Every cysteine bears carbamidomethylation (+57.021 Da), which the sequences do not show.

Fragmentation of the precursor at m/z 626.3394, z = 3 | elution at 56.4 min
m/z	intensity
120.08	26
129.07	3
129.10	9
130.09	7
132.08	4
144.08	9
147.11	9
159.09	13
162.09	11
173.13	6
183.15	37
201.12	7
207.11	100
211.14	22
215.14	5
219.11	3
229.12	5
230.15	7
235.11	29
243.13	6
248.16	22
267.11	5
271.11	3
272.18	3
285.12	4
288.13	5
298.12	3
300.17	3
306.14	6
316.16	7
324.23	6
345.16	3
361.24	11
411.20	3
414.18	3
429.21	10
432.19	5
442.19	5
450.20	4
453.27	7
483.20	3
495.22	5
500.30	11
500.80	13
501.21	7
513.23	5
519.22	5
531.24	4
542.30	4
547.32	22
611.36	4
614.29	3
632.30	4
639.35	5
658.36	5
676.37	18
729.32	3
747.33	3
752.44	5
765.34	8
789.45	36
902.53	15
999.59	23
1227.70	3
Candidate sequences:
1. SFAGSSIDLPLLEWLTK (confidence 0.99)
Species: Homo sapiens
Neutral mass: 1875.996 Da
Matched peaks: 120.08 -> F immonium; 129.07 -> internal AG; 129.10 -> y1-H2O; 130.09 -> y1-NH3; 147.11 -> y1; 159.09 -> W immonium; 173.13 -> internal SI-CO; 183.15 -> internal LP-CO; 201.12 -> internal SI; 207.11 -> a2; 211.14 -> internal LP; 215.14 -> internal LT; 219.11 -> internal FA; 229.12 -> internal ID; 230.15 -> y2-H2O; 235.11 -> b2; 243.13 -> internal LE; 248.16 -> y2; 272.18 -> internal WL-CO; 288.13 -> b3-H2O; 300.17 -> internal WL; 306.14 -> b3; 324.23 -> internal LPL; 345.16 -> b4-H2O; 361.24 -> y3; 411.20 -> internal LEW-H2O; 429.21 -> internal LEW; 432.19 -> b5-H2O; 450.20 -> b5; 453.27 -> internal PLLE; 500.30 -> y8^2; 500.80 -> y8^2 13C; 519.22 -> b6-H2O; 542.30 -> internal LLEW; 547.32 -> y4; 632.30 -> b7-H2O; 639.35 -> internal PLLEW; 658.36 -> y5-H2O; 676.37 -> y5; 747.33 -> b8-H2O; 752.44 -> internal PLLEWL; 765.34 -> b8; 789.45 -> y6; 902.53 -> y7; 999.59 -> y8; 1227.70 -> y10

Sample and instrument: Organism: Homo sapiens. Precursors were fragmented using HCD.